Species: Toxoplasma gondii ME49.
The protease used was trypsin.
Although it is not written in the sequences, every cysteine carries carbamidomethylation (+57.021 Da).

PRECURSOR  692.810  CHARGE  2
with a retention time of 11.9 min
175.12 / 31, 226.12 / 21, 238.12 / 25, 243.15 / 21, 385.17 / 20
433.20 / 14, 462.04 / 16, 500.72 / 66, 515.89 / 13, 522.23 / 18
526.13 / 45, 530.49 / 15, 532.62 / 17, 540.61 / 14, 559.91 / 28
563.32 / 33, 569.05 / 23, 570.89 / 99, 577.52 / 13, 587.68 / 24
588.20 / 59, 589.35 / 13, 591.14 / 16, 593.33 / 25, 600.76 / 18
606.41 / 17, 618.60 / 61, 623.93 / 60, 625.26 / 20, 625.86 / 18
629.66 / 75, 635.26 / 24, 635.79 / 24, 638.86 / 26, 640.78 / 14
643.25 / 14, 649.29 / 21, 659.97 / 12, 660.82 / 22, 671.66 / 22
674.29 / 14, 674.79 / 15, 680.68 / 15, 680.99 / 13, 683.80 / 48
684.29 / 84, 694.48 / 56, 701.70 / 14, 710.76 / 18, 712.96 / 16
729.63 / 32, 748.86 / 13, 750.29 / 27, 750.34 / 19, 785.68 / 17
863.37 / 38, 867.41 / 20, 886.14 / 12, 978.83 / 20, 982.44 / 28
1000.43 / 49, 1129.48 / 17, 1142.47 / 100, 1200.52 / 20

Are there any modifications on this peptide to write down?
No, none to report.

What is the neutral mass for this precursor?
Multiplying (m/z − 1.00728) by 2 gives a neutral mass of 1383.605 Da.

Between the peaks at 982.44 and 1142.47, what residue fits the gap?
A gap of 160.03 fits cysteine (C) with carbamidomethylation, residue mass 160.03.

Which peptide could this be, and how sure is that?
1. NKCDGQNVMYR: fairly confident

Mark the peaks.
175.12 is y1 | 226.12 is b2-NH3 | 243.15 is b2 | 635.79 is y10 2+ | 684.29 is prec-NH3 2+ | 867.41 is y7 | 982.44 is y8 | 1142.47 is y9
Likely interfering peptide: SPAEHLDSDEER [z=2] - 385.17 is b4 | 433.20 is y3 | 522.23 is b5 | 635.26 is y5 | 750.29 is y6 | 750.34 is b7 | 863.37 is y7 | 1000.43 is y8 | 1129.48 is y9 | 1200.52 is y10